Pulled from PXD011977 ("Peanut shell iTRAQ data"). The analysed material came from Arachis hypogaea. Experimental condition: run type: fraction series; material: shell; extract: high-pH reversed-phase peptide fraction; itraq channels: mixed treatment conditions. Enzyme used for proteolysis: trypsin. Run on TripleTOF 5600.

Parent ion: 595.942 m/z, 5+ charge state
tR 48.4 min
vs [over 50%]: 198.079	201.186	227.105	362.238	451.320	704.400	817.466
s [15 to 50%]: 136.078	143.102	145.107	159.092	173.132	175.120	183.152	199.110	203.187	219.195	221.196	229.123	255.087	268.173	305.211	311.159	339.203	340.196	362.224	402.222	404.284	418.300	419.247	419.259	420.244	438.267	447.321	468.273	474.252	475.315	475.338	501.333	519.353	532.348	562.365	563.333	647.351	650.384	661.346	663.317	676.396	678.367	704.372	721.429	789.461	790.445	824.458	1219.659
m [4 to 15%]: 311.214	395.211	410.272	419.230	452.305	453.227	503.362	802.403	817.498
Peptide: (itraq8)-GIGN(deam)GLPLGAVVTTPEIASVMNQK(itraq8) [0.75]
Measured neutral mass: 2974.674 Da
Matched peaks:
339.203  int PLGA
362.238  b1+
447.321  a2+
451.320  y1+
475.315  b2+
532.348  b3+
676.396  y3-NH3+
704.400  b5+
817.466  b6+
824.458  y4+